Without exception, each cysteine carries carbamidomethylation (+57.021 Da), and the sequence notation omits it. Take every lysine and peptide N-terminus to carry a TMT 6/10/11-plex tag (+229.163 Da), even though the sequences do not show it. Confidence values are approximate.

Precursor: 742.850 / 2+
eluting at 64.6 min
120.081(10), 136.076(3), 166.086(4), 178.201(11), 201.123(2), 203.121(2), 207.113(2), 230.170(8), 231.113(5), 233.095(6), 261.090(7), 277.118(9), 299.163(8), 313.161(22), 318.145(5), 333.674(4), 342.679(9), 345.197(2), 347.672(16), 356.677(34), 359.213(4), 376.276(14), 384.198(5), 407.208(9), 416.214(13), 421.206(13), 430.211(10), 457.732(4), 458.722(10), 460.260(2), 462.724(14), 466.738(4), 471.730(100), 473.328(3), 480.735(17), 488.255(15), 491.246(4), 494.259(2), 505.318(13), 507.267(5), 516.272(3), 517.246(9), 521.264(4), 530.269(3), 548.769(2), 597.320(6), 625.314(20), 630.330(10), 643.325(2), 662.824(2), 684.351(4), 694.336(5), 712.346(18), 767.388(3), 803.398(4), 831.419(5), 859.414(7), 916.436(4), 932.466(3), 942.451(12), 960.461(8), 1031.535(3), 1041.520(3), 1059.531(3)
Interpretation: EEHSFTVMEF [0.99]
Modified residues: only the fixed ones
Share of listed intensity explained: 54%
Observed mass: 1483.685 Da
Cleavage: one end was not made by the enzyme
Ions assigned: 471.73 (b_6-H2O++) | 625.31 (b_3) | 712.35 (b_4) | 480.74 (b_6++) | 488.26 (b_2) | 421.21 (b_5-H2O++) | 942.45 (b_6-H2O) | 430.21 (b_5++) | 120.08 (imm F) | 277.12 (y_2-H2O) | 230.17 (whole tag) | 960.46 (b_6) | 261.09 (internal-ME) | 859.41 (b_5) | 233.10 (internal-ME-CO) | 597.32 (a_3) | 694.34 (b_4-H2O) | 831.42 (a_5) | 166.09 (y_1) | 521.26 (b_7-H2O++) | 684.35 (a_4) | 359.21 (b_1) | 1041.52 (b_7-H2O) | 932.47 (a_6) | 1059.53 (b_7) | 530.27 (b_7++) | 1031.54 (a_7) | 460.26 (a_2) | 201.12 (internal-TV)

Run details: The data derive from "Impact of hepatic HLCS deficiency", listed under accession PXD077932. The sample was taken from Mus musculus. The sample: run type: fraction series; material: liver; genotype: Hlcs floxed; time: 24 h fasted; tmt mix: eGFP-injected control and iCre-injected Hlcs liver knockout; fraction: 21. Digest: trypsin. The mass spectrometer used was Orbitrap Fusion Lumos, with HCD as the fragmentation method.